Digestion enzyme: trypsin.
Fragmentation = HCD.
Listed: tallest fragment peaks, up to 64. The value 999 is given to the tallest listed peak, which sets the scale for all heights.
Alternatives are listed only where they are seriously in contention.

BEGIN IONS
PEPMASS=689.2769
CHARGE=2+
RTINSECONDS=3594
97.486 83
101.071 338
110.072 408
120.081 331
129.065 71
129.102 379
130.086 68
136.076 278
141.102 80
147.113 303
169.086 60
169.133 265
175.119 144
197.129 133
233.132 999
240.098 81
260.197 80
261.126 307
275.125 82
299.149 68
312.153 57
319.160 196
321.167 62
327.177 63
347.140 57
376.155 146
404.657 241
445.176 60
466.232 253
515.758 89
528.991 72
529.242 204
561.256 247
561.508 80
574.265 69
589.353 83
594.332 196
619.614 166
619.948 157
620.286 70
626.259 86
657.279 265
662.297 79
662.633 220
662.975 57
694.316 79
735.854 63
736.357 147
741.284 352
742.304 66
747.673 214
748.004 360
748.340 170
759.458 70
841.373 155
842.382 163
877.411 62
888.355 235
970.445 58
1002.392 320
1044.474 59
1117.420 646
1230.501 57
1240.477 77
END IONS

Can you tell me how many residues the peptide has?
A total of 11 residues.

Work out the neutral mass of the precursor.
The value is 1376.539 Da, the product of (m/z − 1.00728) and 2.

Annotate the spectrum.
y1 (147.113), y3 (319.160), y4 (466.232), y5 (626.259), y6 (741.284), y7 (888.355), y8 (1002.392), y9 (1117.420), y10 (1230.501), b2 (261.126), b3 (376.155), y1-H2O (129.102), y1-NH3 (130.086), b2-CH4SO (197.129), b3-CH4SO (312.153), a2 (233.132), p-CH4SO 2+ (657.279), imm F (120.081)

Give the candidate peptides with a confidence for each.
1) M(ox)LDNFDC(cam)FGDK (confidence 0.99)

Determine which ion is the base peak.
Assignment for m/z 233.132: a2, i.e. the first 2 residues (ML), charge 1+, minus CO.